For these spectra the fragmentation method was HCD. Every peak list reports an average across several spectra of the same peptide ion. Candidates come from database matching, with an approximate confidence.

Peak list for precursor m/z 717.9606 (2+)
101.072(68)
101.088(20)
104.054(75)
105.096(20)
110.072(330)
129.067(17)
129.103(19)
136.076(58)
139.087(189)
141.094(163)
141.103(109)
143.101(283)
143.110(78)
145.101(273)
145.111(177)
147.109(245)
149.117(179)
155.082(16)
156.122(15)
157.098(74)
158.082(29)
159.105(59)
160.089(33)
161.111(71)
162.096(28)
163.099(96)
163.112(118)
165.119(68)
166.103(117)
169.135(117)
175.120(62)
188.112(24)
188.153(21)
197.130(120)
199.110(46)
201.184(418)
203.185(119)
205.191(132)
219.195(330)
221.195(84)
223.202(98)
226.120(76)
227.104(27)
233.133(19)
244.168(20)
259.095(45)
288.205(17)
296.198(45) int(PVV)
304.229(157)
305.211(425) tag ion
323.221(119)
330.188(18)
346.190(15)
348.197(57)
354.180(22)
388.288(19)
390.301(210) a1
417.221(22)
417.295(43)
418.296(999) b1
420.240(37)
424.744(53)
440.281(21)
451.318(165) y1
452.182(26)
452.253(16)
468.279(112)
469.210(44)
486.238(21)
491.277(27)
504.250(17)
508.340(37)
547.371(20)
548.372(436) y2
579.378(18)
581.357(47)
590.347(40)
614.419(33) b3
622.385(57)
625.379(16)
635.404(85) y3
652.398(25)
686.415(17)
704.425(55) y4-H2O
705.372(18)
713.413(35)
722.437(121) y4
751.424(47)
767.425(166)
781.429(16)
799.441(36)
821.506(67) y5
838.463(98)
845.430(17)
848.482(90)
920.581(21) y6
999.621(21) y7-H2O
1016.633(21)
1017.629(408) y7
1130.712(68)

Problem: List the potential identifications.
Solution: (itraq8)-IPVVSSPK(itraq8)
ID confidence: 99%

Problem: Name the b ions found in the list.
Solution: b1 and b3.